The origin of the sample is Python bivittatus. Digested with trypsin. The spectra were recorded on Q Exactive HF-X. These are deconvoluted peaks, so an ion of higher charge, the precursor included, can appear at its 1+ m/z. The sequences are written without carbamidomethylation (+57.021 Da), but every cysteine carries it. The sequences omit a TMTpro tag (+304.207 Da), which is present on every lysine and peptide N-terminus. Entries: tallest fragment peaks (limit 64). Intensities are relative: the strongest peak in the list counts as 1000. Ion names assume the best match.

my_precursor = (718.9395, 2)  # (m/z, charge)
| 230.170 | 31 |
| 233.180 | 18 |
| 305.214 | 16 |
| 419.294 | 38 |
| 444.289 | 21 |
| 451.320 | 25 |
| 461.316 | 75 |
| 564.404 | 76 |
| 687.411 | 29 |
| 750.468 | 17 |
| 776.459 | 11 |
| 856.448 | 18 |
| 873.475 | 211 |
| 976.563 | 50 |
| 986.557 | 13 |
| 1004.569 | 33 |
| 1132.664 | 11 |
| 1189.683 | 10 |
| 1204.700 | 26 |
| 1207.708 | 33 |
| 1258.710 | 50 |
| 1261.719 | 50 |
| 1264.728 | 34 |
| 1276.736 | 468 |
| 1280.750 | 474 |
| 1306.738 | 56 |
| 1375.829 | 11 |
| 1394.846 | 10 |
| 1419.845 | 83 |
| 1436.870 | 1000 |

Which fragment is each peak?
m/z 451.320: y1
m/z 564.404: y2
m/z 750.468: y4
m/z 976.563: y6
m/z 461.316: b1
m/z 687.411: b3
m/z 873.475: b5
m/z 986.557: b6
m/z 856.448: b5-NH3
m/z 1436.870: prec
m/z 305.214: intact tag

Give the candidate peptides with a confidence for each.
RPEADLK 99%